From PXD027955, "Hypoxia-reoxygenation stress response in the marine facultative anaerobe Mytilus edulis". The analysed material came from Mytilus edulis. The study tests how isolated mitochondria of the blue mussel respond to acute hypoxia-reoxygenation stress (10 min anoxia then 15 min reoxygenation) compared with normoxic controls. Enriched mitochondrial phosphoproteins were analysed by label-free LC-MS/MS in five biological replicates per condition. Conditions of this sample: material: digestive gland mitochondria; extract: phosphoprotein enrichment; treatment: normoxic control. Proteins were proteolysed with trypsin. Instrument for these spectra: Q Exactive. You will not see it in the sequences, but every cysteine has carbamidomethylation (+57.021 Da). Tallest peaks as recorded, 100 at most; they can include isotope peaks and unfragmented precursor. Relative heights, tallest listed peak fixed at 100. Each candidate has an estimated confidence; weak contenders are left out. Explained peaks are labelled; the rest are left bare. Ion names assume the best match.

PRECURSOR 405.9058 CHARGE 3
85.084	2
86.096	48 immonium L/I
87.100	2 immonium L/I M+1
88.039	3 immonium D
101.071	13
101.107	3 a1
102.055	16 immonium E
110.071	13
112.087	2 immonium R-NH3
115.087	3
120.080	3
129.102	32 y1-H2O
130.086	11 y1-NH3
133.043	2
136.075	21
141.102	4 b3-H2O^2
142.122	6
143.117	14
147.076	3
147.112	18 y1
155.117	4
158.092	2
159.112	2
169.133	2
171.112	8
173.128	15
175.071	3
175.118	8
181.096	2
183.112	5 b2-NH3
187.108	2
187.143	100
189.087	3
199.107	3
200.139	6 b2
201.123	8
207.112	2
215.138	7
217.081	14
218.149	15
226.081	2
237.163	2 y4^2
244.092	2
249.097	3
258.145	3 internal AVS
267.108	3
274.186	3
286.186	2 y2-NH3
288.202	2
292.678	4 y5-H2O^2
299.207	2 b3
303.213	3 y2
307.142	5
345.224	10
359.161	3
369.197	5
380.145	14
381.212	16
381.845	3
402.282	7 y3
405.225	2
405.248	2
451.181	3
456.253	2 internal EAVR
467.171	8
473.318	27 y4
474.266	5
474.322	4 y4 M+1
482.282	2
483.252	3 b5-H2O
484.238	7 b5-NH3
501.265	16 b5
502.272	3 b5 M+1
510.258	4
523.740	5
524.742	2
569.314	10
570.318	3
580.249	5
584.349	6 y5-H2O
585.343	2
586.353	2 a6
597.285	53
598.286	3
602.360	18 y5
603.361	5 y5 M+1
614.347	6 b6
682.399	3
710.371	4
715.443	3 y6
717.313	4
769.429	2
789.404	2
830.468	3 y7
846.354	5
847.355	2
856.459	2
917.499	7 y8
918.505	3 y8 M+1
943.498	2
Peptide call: KAVSDLEAVRK - 99%
PTMs: none
Formula: C52H94N16O17
Theoretical neutral mass: 1214.6983 Da
Precursor mass error: -2.2 ppm
Intensity explained: 37%
Cleavages seen: 9 of 10
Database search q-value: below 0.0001
From protein: Endoplasmic reticulum transmembrane protein (MEDL_29477, A0A8S3S1G2)
Location: 174-184
Organism: Mytilus edulis
Order taken from the database: K1-A2